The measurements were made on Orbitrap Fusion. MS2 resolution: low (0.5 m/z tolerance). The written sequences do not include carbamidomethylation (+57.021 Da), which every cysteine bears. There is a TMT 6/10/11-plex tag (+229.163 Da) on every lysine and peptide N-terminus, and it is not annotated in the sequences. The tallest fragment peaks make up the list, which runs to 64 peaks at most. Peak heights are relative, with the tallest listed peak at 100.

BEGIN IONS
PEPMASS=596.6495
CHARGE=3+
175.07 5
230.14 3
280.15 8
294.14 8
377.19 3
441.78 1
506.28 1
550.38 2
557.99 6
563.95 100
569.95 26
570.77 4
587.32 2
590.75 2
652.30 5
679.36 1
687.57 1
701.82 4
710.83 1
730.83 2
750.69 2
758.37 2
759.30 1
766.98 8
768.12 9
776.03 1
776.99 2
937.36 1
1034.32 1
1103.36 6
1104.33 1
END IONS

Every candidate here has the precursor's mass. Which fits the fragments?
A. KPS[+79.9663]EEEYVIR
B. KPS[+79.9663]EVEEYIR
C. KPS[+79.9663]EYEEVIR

(A)

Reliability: 99%
Ions assigned: 563.95 [prec-H3PO4+++], 294.14 [b1++], 1103.36 [y9-H3PO4], 652.30 [b7-H3PO4++], 175.07 [y1], 701.82 [b8-H3PO4++], 377.19 [b3-H3PO4++], 587.32 [b1], 679.36 [y5]